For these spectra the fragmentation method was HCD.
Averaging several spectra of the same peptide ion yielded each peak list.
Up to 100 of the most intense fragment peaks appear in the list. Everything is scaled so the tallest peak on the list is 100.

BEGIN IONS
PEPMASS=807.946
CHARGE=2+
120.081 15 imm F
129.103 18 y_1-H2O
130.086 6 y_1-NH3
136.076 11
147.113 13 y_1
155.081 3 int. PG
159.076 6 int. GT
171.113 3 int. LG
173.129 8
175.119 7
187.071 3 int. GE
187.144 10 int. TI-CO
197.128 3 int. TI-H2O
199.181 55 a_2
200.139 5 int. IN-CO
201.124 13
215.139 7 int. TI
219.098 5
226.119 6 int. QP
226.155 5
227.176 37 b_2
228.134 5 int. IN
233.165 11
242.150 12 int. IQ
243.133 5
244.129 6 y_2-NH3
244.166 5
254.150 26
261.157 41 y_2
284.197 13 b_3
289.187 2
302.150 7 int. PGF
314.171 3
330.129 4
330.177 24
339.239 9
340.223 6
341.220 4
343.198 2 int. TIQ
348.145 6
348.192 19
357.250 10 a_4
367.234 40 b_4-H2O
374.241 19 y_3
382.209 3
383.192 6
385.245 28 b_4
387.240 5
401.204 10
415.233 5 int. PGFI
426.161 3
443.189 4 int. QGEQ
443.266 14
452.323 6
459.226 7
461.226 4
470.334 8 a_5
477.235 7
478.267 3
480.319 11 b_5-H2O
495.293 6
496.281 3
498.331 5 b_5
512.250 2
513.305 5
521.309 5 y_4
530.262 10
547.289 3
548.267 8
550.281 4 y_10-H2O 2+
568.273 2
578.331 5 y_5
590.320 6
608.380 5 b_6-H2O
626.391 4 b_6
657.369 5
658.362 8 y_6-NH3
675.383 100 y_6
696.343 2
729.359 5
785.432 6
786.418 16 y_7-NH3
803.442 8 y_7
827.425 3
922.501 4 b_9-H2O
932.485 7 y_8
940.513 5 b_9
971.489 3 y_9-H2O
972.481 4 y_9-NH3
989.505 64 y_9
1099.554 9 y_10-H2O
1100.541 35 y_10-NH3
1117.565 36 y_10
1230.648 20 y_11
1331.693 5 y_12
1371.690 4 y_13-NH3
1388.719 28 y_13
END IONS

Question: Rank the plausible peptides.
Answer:
#1 ILGTIQGEQPGFINK [0.99]

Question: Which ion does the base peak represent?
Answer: The identity of the m/z 675.383 peak is y_6: the last 6 residues (PGFINK), charge 1+.

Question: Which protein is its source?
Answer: Outer membrane protein Slp (slp, P37194), residues 114 to 128.